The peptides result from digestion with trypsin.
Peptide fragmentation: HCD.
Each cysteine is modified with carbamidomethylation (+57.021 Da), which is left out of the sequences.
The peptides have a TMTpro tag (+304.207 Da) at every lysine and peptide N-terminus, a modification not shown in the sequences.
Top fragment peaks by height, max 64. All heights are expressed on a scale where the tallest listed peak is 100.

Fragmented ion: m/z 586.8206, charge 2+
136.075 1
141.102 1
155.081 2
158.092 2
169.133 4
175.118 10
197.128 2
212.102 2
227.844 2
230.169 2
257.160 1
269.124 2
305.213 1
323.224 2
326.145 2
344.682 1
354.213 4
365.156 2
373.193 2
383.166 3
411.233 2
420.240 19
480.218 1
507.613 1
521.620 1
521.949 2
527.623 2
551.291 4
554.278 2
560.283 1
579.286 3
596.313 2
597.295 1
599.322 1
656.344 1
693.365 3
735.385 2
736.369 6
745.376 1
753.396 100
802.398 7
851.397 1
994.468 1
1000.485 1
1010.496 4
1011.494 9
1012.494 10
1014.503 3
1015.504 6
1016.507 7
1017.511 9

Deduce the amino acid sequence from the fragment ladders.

The neutral mass is 1171.627 Da for the 2+ precursor at m/z 586.8206.

From a start of water plus a proton (19.018), the y ions read from the C-terminal end:
y1 175.118: +156.100 = R
y? 599.322: +424.204 = residues not identified by this step
y? 656.344: +57.022 = G
y? 753.396: +97.052 = P
Delta (MH+ - last y): 419.24 = D with the terminal +304.21

Reading from the N-terminal end, the b series starts at a proton (1.007):
b1 420.240: +419.233 = D with the terminal +304.21
b? 745.376: +325.136 = residues not identified by this step
b? 802.398: +57.022 = G
MH+ less water exceeds the last b ion by 352.23, corresponding to residues not identified by this step

Joining the ladders at b 745.376 and y 599.322: 171.06 = possibly G + N
Joining the ladders at b 802.398 and y 175.118: 196.13 = possibly P + V

Result: DPG{171.06}G{196.13}R, incomplete where a mass is shown.

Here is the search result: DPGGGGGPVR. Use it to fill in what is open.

GGG accounts for the 171.06 gap (calc. 171.064).
PV accounts for the 196.13 gap (calc. 196.121).
Calculated mass 1171.627 Da; observed 1171.627 Da.

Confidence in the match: high, 99%
Fragment matches:
  753.396 y9
  420.240 b1
  175.118 y1
  802.398 b7
  736.369 y9-NH3
  354.213 y3-NH3
  169.133 int(PV-CO)
  383.166 int(PGGGGG)
  411.233 y4-NH3
  155.081 int(PG)
  158.092 y1-NH3
  326.145 int(PGGGG)
  269.124 int(PGGG)
  212.102 int(PGG)
  197.128 int(PV)
  745.376 b6
  599.322 y7
  305.213 intact tag
  257.160 y2-NH3
  656.344 y8